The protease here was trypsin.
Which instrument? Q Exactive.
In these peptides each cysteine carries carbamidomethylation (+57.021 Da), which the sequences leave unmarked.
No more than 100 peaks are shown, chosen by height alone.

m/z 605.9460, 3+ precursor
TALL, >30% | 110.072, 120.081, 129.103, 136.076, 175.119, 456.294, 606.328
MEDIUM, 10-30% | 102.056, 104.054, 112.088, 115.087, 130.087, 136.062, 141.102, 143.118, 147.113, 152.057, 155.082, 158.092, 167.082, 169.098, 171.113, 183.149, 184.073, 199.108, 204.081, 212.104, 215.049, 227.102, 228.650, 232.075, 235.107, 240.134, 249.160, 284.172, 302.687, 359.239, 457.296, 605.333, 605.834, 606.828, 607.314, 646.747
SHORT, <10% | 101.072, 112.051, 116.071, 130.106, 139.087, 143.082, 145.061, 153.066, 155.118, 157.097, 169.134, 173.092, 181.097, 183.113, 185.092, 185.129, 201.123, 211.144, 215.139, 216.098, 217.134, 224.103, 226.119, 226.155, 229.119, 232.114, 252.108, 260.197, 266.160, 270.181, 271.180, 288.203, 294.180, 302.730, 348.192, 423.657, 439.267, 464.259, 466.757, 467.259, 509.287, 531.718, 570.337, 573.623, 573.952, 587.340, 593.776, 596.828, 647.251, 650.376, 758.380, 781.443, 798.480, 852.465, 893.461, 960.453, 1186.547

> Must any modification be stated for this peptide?
Modifications to report: none.

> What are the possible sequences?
{"ACVGLEPESDMTLEHK": "99%"}

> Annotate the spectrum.
E immonium: 102.056
M immonium: 104.054
H immonium: 110.072
y1-H2O: 129.103
y1-NH3: 130.087
y1-H2O iso1: 130.106
y1: 147.113
a2: 204.081
b2: 232.075
y2-H2O: 266.160
internal VGL: 270.181
y2: 284.172
y10 2+: 593.776
y6: 758.380
y8: 960.453
y10: 1186.547

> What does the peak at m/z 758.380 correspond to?
m/z 758.380 represents y6, namely the last 6 residues (MTLEHK), charge 1+.

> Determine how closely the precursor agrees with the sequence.
Expected m/z 605.9466; deviation -0.9 ppm.